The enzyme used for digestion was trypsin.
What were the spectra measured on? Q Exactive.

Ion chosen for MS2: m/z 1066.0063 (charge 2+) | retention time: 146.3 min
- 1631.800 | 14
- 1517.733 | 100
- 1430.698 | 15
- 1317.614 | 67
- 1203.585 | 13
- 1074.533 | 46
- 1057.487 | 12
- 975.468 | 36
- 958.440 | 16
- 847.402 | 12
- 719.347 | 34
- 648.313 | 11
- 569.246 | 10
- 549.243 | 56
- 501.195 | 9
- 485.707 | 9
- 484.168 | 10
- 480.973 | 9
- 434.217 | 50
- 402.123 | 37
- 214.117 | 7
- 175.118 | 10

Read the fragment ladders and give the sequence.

Since the precursor at m/z 1066.0063 has charge 2+, its neutral mass is 2129.998 Da.

y ions in order from the C-terminus, measured from water plus a proton (19.018):
y1 175.118: +156.100 = R
y3 434.217: +259.099 = possibly C(+57.02) + V, or M + Q (order not shown)
y4 549.243: +115.026 = D
y5 648.313: +99.070 = V
y6 719.347: +71.034 = A
y7 847.402: +128.055 = Q
y8 975.468: +128.066 = Q
y9 1074.533: +99.065 = V
y10 1203.585: +129.052 = E
y11 1317.614: +114.029 = N
y12 1430.698: +113.084 = L/I
y13 1517.733: +87.035 = S
Remainder from the last y ion to MH+: 613.27 = a stretch of undetermined residues

Here is the b series, read from the N-terminus and starting from a proton (1.007):
b2 214.117: +213.110 = possibly G + R, or N + V (order not shown)
b ion 501.195: +287.078 = a stretch of undetermined residues
b ion 1057.487: +556.292 = a stretch of undetermined residues

The complement of y 1517.733 lies 113.08 from b 501.195: L/I

From these steps alone: <213.110><287.078>LSLNEVQQAVD<259.099>R. Any L could be I.

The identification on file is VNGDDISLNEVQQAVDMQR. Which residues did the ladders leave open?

The gap of 213.110 is VN, calculated 213.111.
The gap of 287.078 is GDD, calculated 287.075.
The gap of 259.099 is MQ, calculated 259.099.
Calculated mass 2130.001 Da; observed 2129.998 Da.

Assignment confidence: 99%
Peak assignments: y1 = 175.12; b2 = 214.12; int NGDD = 402.12; y3 = 434.22; b5-NH3 = 484.17; b5 = 501.20; y4 = 549.24; y5 = 648.31; y6 = 719.35; y7 = 847.40; y8-NH3 = 958.44; y8 = 975.47; b10 = 1057.49; y9 = 1074.53; y10 = 1203.59; y11 = 1317.61; y12 = 1430.70; y13 = 1517.73